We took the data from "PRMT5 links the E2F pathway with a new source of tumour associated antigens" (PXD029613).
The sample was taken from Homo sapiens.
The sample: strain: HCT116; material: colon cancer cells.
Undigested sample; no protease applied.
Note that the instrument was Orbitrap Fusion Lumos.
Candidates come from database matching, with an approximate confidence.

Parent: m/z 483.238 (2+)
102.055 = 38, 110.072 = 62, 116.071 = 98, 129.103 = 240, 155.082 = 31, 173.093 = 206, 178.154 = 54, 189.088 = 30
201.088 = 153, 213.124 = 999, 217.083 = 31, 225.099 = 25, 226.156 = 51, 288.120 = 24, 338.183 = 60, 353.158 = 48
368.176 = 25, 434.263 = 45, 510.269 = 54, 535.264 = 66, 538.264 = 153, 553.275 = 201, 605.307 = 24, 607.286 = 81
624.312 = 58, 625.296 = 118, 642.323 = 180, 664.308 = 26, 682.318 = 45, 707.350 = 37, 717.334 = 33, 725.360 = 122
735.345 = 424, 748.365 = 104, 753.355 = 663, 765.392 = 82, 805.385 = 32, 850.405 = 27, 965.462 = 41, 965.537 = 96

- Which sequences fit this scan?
  AESLHSQPP (almost certain)

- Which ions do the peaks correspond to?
  immonium E 102.055
immonium H 110.072
y1 116.071
a2 173.093
internal ES-28 189.088
b2 201.088
y2 213.124
internal ES 217.083
internal HS 225.099
b3 288.120
internal SLH 338.183
internal HSQ 353.158
b7-18^2 368.176
a5 510.269
b5 538.264
b6-18 607.286
b6 625.296
a7 725.360
b7-18 735.345
y7-17 748.365
b7 753.355
y7 765.392
b8 850.405

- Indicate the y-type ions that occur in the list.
  y1, y2 and y7.

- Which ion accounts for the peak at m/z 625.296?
  At m/z 625.296: b6, corresponding to the first 6 residues (AESLHS), charge 1+.